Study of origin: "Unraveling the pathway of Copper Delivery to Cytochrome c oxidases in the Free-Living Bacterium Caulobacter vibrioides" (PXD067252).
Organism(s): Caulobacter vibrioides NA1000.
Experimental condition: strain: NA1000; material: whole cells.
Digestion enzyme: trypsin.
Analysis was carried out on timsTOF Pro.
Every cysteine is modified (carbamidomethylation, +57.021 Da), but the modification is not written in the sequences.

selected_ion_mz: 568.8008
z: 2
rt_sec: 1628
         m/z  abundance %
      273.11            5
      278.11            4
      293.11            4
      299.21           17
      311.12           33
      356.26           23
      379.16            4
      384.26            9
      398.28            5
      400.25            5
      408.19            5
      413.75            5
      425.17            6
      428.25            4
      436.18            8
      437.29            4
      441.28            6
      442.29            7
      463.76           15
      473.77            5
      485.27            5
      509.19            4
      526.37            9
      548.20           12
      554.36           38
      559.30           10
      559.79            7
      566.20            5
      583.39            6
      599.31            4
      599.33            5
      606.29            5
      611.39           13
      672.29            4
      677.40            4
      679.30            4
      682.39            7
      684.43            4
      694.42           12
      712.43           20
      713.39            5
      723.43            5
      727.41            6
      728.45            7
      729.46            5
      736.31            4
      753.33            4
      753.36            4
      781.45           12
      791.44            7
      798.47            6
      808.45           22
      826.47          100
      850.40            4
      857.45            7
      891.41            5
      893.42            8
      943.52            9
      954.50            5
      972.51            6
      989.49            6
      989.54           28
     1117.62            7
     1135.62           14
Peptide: KVGVGLGTNYE (prob. 99%)
PTMs: none; Molecular formula: C50H81N13O17; Monoisotopic mass: 1135.5873 Da; Mass error: -0.3 ppm; Bond coverage: 7 of 10; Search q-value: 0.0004; Protein: Cystine-binding protein (CCNA_01508, A0A0H3C890); Species: Caulobacter vibrioides; Cleavage: one end was not made by the enzyme
Explained peaks: 278.11 -> internal NY | 293.11 -> y2-H2O | 311.12 -> y2 | 356.26 -> a4 | 379.16 -> internal TNY | 384.26 -> b4 | 413.75 -> b9(2+) | 425.17 -> y3 | 436.18 -> internal GTNY | 441.28 -> b5 | 509.19 -> y4-NH3 | 526.37 -> a6 | 554.36 -> b6 | 559.79 -> precursor-H2O(2+) | 566.20 -> y5-NH3 | 583.39 -> a7 | 611.39 -> b7 | 679.30 -> y6-NH3 | 694.42 -> b8-H2O | 712.43 -> b8 | 736.31 -> y7-NH3 | 753.33 -> y7 | 826.47 -> b9 | 891.41 -> y9-H2O | 972.51 -> b10-NH3 | 989.54 -> b10